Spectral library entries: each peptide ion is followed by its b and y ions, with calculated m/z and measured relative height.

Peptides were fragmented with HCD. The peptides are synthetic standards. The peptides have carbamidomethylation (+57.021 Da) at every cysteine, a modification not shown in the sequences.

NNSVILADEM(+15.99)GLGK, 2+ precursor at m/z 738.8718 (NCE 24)
147.11, 2% = y1; 204.13, 18% = y2; 229.09, 52% = b2; 316.13, 28% = b3;
317.22, 2% = y3; 374.24, 7% = y4; 415.19, 36% = b4; 521.28, 6% = y5;
528.28, 27% = b5; 531.78, 2% = y10 2+; 581.31, 1% = y11 2+; 641.36, 9% = b6;
650.32, 11% = y6; 712.40, 4% = b7; 765.34, 33% = y7; 827.43, 1% = b8;
836.38, 72% = y8; 949.47, 84% = y9; 1062.55, 100% = y10; 1161.62, 23% = y11;
1248.65, 19% = y12; 1273.61, 2% = b12

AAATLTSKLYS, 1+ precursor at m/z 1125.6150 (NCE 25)
315.17, 5% = b4; 428.25, 8% = b5; 510.29, 12% = y4; 529.30, 15% = b6;
597.32, 14% = y5; 616.33, 8% = b7; 698.37, 11% = y6; 744.43, 26% = b8;
811.46, 4% = y7; 857.51, 100% = b9; 912.50, 4% = y8; 983.54, 2% = y9;
1020.57, 73% = b10

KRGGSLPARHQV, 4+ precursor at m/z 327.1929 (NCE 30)
236.47, 11% = y6 3+; 243.64, 3% = b5 2+; 270.16, 100% = y4 2+; 300.18, 8% = b6 2+;
305.67, 32% = y5 2+; 348.71, 5% = b7 2+; 354.20, 73% = y6 2+; 384.23, 14% = b8 2+;
393.22, 7% = y11 3+; 399.25, 2% = b4; 410.74, 2% = y7 2+; 486.28, 3% = b5;
539.30, 78% = y4; 599.36, 12% = b6; 610.34, 57% = y5; 707.39, 15% = y6;
767.45, 2% = b8

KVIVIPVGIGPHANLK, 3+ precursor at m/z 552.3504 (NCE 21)
228.17, 7% = b2; 325.73, 1% = b6 2+; 340.20, 3% = y6 2+; 341.25, 5% = b3;
368.71, 6% = y7 2+; 425.25, 2% = y8 2+; 440.32, 3% = b4; 453.76, 3% = y9 2+;
551.82, 100% = y11 2+; 608.36, 13% = y12 2+; 657.90, 10% = y13 2+; 679.39, 7% = y6;
714.44, 34% = y14 2+; 736.41, 9% = y7; 749.53, 3% = b7; 754.97, 3% = b15 2+;
763.97, 24% = y15 2+; 806.55, 7% = b8; 906.52, 6% = y9; 919.63, 3% = b9;
1102.64, 12% = y11

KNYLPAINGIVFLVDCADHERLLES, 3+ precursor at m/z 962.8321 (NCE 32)
136.07, 8% = immonium Y; 243.15, 28% = b2; 406.21, 32% = b3; 442.24, 8% = y7 2+;
486.27, 24% = b9 2+; 519.29, 95% = b4; 542.81, 12% = b10 2+; 592.35, 15% = b11 2+;
615.28, 13% = y10 2+; 617.36, 18% = y5; 665.88, 9% = b12 2+; 672.80, 10% = y11 2+;
687.38, 12% = b6; 722.33, 9% = y12 2+; 746.40, 19% = y6; 778.87, 6% = y13 2+;
800.47, 13% = b7; 852.41, 12% = y14 2+; 883.46, 37% = y7; 901.94, 8% = y15 2+;
971.53, 24% = b9; 986.99, 6% = y17 2+; 998.49, 14% = y8; 1044.01, 14% = y18 2+;
1069.53, 13% = y9; 1084.61, 15% = b10; 1100.56, 9% = y19 2+; 1136.08, 5% = y20 2+;
1183.68, 15% = b11; 1184.60, 100% = y21 2+; 1229.56, 21% = y10; 1330.75, 5% = b12;
1344.58, 27% = y11; 1443.65, 17% = y12; 1556.74, 9% = y13; 1703.81, 4% = y14

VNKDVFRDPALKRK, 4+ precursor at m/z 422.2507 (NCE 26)
214.12, 4% = b2; 272.70, 1% = y4 2+; 303.21, 1% = y2; 356.75, 100% = y6 2+;
410.59, 8% = y10 3+; 431.31, 4% = y3; 448.93, 4% = y11 3+; 457.24, 3% = b4;
487.76, 39% = b8 2+; 491.63, 19% = y12 3+; 492.31, 5% = y8 2+; 529.64, 34% = y13 3+;
544.39, 4% = y4; 565.84, 1% = y9 2+; 571.80, 2% = b10 2+; 615.38, 2% = y10 2+;
672.89, 6% = y11 2+; 712.48, 1% = y6

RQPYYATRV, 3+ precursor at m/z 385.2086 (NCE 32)
118.09, 2% = y1; 274.19, 2% = y2; 285.17, 100% = b2; 375.24, 14% = y3;
382.22, 2% = b3; 446.27, 44% = y4; 545.28, 22% = b4; 609.34, 37% = y5;
708.35, 3% = b5; 772.40, 3% = y6

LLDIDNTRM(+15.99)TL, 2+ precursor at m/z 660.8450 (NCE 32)
132.10, 5% = y1; 227.18, 28% = b2; 342.20, 51% = b3; 536.29, 6% = y4;
637.33, 6% = y5; 751.38, 21% = y6; 866.40, 55% = y7; 941.51, 4% = b8;
979.49, 29% = y8; 1094.51, 100% = y9; 1207.60, 12% = y10